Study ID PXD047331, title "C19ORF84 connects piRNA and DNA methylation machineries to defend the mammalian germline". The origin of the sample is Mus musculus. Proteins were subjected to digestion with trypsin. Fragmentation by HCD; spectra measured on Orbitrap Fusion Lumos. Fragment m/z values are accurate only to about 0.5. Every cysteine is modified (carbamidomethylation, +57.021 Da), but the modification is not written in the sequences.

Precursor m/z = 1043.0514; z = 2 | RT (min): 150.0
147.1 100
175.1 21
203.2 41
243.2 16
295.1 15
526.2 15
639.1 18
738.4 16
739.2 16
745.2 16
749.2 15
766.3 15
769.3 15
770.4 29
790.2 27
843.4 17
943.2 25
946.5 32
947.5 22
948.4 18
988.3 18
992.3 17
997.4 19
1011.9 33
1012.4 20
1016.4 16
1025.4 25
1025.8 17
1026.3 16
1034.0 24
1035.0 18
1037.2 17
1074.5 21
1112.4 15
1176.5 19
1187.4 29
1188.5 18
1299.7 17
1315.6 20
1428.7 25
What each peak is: 147.1: y1 | 946.5: y9 | 1074.5: y10 | 1315.6: y12 | 1428.7: y13 | 243.2: b2 | 770.4: b6 | 1034.0: prec-H2O++ | 947.5: y9 isotope
Best match: ELIDWLQLQGVDANTIEK - fairly high, 90%
Elemental formula: C93H149N23O31
Precursor error: +4.4 ppm
Bond coverage: 6 of 17
Taxon: Mus musculus
Precursor neutral mass: 2084.088 Da